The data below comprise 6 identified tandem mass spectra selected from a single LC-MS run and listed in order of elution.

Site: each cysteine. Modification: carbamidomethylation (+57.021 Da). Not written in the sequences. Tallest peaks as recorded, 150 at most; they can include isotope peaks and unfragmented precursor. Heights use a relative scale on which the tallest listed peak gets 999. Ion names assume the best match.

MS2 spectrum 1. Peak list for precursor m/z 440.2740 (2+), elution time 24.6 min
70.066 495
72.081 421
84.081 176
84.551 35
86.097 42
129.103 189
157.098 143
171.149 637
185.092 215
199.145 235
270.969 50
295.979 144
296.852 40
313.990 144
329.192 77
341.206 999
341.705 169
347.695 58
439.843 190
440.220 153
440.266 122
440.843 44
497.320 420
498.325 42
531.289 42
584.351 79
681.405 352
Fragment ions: 497.32 is y4 | 584.35 is y5 | 681.41 is y6 | 341.21 is y6²⁺ | 199.15 is b2 | 129.10 is y1-H2O | 171.15 is a2 | 157.10 is int. PS-CO | 185.09 is int. PS | 70.07 is imm P | 72.08 is imm V | 84.08 is imm K-NH3 | 341.71 is y6²⁺ M+1 | 498.33 is y4 M+1
Match: VVPSPRPK
Posterior probability: 90%

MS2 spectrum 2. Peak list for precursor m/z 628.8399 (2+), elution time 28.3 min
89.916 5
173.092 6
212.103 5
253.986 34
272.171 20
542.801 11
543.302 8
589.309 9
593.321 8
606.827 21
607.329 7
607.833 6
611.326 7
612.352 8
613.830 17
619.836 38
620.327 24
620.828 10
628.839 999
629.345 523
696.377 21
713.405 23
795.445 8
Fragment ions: 272.17 is y2 | 612.35 is y5 | 713.41 is y6 | 542.80 is y10²⁺ | 593.32 is y11²⁺ | 173.09 is b2 | 696.38 is y6-NH3 | 795.45 is y7-NH3 | 212.10 is b3-H2O | 619.84 is precursor-H2O²⁺ | 620.33 is precursor-NH3²⁺ | 628.84 is precursor²⁺ | 543.30 is y10²⁺ M+1 | 620.83 is precursor-NH3²⁺ M+1 | 629.35 is precursor²⁺ M+1
Match: ATGSQVTSPRPR
Posterior probability: 90%

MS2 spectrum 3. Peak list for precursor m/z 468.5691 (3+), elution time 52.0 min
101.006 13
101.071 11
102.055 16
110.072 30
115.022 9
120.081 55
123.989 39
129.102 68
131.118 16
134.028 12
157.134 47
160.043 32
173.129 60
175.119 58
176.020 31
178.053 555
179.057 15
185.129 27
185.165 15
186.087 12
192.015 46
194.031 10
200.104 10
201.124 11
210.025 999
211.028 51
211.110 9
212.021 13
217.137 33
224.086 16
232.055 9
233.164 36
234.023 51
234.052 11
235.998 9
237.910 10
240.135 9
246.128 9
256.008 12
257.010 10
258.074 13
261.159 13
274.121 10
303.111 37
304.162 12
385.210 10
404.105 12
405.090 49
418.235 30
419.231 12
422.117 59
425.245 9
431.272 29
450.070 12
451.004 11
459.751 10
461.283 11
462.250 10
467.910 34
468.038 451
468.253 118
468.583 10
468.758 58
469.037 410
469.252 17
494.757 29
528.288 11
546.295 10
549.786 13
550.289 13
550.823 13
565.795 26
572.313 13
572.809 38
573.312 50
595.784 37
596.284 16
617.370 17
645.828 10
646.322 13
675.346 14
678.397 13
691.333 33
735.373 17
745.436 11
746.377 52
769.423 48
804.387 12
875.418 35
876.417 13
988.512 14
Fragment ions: 175.12 is y1 | 431.27 is y4 | 546.30 is y5 | 675.35 is y6 | 746.38 is y7 | 875.42 is y8 | 988.51 is y9 | 494.76 is y9²⁺ | 565.80 is y11²⁺ | 274.12 is b2 | 528.29 is y5-H2O | 246.13 is a2 | 102.06 is imm E | 876.42 is y8 M+1
Match: ICAALEAEDGKAR
Posterior probability: 90%

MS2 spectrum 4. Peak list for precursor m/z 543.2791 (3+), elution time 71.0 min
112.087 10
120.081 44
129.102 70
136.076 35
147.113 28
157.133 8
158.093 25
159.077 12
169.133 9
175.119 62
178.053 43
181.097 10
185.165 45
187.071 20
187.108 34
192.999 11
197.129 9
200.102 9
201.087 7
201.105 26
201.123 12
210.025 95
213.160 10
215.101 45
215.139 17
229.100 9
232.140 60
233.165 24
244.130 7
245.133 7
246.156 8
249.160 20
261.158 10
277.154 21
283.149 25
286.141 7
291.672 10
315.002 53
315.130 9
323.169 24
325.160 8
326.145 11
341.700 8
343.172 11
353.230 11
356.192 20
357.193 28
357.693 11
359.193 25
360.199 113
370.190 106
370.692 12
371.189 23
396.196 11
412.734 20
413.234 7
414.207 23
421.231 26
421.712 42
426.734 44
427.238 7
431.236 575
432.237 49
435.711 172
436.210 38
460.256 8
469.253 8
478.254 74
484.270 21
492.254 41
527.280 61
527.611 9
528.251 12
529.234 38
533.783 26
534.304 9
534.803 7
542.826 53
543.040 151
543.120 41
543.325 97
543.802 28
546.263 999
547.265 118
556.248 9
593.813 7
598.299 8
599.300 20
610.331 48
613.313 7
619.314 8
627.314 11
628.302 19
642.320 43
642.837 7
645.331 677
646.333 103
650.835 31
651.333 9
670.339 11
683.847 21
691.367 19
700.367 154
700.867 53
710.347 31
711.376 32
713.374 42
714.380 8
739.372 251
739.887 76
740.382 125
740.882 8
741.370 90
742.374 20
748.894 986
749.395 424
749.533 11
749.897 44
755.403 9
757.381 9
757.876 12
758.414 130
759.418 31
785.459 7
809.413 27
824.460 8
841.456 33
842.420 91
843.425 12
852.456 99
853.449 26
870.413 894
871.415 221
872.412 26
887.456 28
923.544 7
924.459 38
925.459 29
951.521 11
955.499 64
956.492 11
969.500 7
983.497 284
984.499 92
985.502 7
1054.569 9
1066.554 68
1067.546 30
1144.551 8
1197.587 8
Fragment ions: 175.12 is y1 | 232.14 is y2 | 360.20 is y3 | 431.24 is y4 | 546.26 is y5 | 645.33 is y6 | 323.17 is y6²⁺ | 758.41 is y7 | 887.46 is y8 | 1144.55 is y11 | 650.84 is y12²⁺ | 700.37 is y13²⁺ | 748.89 is y14²⁺ | 229.10 is b2 | 484.27 is b4 | 613.31 is b5 | 670.34 is b6 | 741.37 is b7 | 371.19 is b7²⁺ | 870.41 is b8 | 435.71 is b8²⁺ | 983.50 is b9 | 492.25 is b9²⁺ | 1197.59 is b11 | 599.30 is b11²⁺ | 158.09 is y1-NH3 | 343.17 is y3-NH3 | 414.21 is y4-NH3 | 528.25 is y5-H2O | 529.23 is y5-NH3 | 627.31 is y6-H2O | 628.30 is y6-NH3 | 642.32 is y12-NH3²⁺ | 691.37 is y13-H2O²⁺ | 739.89 is y14-H2O²⁺ | 201.11 is a2 | 713.37 is a7 | 842.42 is a8 | 955.50 is a9 | 159.08 is int. EG-CO | 169.13 is int. PV-CO | 185.17 is int. IV-CO | 187.07 is int. EG | 187.11 is int. VD-CO | 197.13 is int. PV | 200.10 is int. AQ | 201.09 is int. AE | 213.16 is int. IV | 215.10 is int. VD | 286.14 is int. VDA | 315.13 is int. DAQ | 353.23 is int. PVR | 610.33 is int. PVREGA | 112.09 is imm R-NH3 | 432.24 is y4 M+1 | 436.21 is b8²⁺ M+1 | 547.27 is y5 M+1 | 646.33 is y6 M+1 | 651.33 is y12²⁺ M+1 | 700.87 is y13²⁺ M+1 | 714.38 is a7 M+1 | 742.37 is b7 M+1 | 749.40 is y14²⁺ M+1 | 749.90 is y14²⁺ M+2 | 759.42 is y7 M+1 | 843.43 is a8 M+1 | 871.42 is b8 M+1 | 872.41 is b8 M+2 | 984.50 is b9 M+1 | 985.50 is b9 M+2
Match: MPVREGAEIVDAQGR
Posterior probability: 99%

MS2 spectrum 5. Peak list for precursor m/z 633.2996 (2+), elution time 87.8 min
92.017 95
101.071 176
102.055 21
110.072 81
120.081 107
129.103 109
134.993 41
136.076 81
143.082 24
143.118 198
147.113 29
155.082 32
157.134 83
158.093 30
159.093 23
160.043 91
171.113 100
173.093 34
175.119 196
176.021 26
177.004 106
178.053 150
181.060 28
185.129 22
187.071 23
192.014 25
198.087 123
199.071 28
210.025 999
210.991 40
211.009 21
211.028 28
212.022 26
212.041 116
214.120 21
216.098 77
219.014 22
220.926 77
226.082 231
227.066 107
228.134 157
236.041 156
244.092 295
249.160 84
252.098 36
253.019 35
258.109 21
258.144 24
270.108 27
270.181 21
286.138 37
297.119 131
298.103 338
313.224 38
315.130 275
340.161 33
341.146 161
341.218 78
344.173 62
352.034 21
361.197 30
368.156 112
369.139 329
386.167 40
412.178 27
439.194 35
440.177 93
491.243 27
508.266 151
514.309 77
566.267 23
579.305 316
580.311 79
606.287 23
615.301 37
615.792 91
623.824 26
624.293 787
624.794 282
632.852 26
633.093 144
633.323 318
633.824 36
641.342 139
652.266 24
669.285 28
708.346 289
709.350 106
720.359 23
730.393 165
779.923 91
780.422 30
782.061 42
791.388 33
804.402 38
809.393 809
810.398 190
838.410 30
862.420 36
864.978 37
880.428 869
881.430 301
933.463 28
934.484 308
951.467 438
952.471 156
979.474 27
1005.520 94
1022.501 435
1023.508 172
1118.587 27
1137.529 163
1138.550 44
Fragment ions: 175.12 is y1 | 361.20 is y2 | 508.27 is y3 | 579.31 is y4 | 708.35 is y5 | 809.39 is y6 | 880.43 is y7 | 951.47 is y8 | 1022.50 is y9 | 1137.53 is y10 | 244.09 is b2 | 315.13 is b3 | 386.17 is b4 | 158.09 is y1-NH3 | 344.17 is y2-NH3 | 491.24 is y3-NH3 | 791.39 is y6-H2O | 862.42 is y7-H2O | 933.46 is y8-H2O | 226.08 is b2-H2O | 227.07 is b2-NH3 | 297.12 is b3-H2O | 298.10 is b3-NH3 | 368.16 is b4-H2O | 369.14 is b4-NH3 | 439.19 is b5-H2O | 440.18 is b5-NH3 | 669.29 is b7-H2O | 101.07 is a1 | 216.10 is a2 | 624.29 is precursor-H2O²⁺ | 143.08 is int. AA | 155.08 is int. AT-H2O | 173.09 is int. AT | 187.07 is int. DA | 214.12 is int. AAA | 258.11 is int. DAA | 102.06 is imm E | 120.08 is imm F | 159.09 is imm W | 580.31 is y4 M+1 | 624.79 is precursor-H2O²⁺ M+1 | 709.35 is y5 M+1 | 810.40 is y6 M+1 | 881.43 is y7 M+1 | 952.47 is y8 M+1 | 1023.51 is y9 M+1
Match: QDAAATEAFWR
Posterior probability: 99%
Looks chimeric with: AVGLVGGVQLAPHADGPGKR (3+), giving 171.11 is b2 | 228.13 is b3 | 341.22 is b4 | 514.31 is y5 | 934.48 is y9 | 1005.52 is y10

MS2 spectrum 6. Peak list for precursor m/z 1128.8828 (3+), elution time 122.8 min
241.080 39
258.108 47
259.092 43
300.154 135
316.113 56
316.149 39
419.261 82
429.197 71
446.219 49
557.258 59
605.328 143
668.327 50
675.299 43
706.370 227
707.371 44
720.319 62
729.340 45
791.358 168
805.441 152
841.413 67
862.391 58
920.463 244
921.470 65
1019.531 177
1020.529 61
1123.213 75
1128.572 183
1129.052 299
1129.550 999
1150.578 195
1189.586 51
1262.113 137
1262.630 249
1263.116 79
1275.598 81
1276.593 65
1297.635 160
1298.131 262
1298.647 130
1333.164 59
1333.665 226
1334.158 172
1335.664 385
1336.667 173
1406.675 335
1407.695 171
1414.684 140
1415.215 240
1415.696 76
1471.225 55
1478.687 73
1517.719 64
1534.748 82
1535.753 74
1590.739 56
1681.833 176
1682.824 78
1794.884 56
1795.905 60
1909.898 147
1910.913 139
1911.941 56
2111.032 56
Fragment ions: 419.26 is y4 | 605.33 is y6 | 706.37 is y7 | 805.44 is y8 | 920.46 is y9 | 1019.53 is y10 | 1150.58 is y11 | 1335.66 is y13 | 668.33 is y13²⁺ | 1406.68 is y14 | 1534.75 is y15 | 1681.83 is y16 | 841.41 is y16²⁺ | 1794.88 is y17 | 1909.90 is y18 | 1262.11 is y24²⁺ | 1297.64 is y25²⁺ | 1333.16 is y26²⁺ | 1414.68 is y27²⁺ | 300.15 is b3 | 429.20 is b4 | 557.26 is b5 | 720.32 is b6 | 791.36 is b7 | 862.39 is b8 | 1275.60 is b12 | 1590.74 is b15 | 1517.72 is y15-NH3 | 1123.21 is precursor-NH3³⁺ | 241.08 is int. EE-H2O | 258.11 is int. EQ | 259.09 is int. EE | 316.11 is int. GEE | 316.15 is int. TVD | 707.37 is y7 M+1 | 921.47 is y9 M+1 | 1020.53 is y10 M+1 | 1276.59 is b12 M+1 | 1298.13 is y25²⁺ M+1 | 1336.67 is y13 M+1 | 1535.75 is y15 M+1 | 1682.82 is y16 M+1 | 1910.91 is y18 M+1
Match: LGEEQYAAGDQITVDLFQAGQMVDVTGESKGK
Posterior probability: 99%

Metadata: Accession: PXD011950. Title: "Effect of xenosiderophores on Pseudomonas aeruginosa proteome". Organism: Pseudomonas aeruginosa PAO1. The study asks how Pseudomonas aeruginosa changes its proteome when it senses siderophores made by other microbes (xenosiderophores). PAO1 was grown under iron starvation with or without different xenosiderophores, and cell lysates were analysed by shotgun proteomics in biological triplicates. Sample conditions: strain: PAO1; material: cell lysate; medium: iron-starvation medium. Peptides were produced with trypsin as the protease. Which instrument? Q Exactive.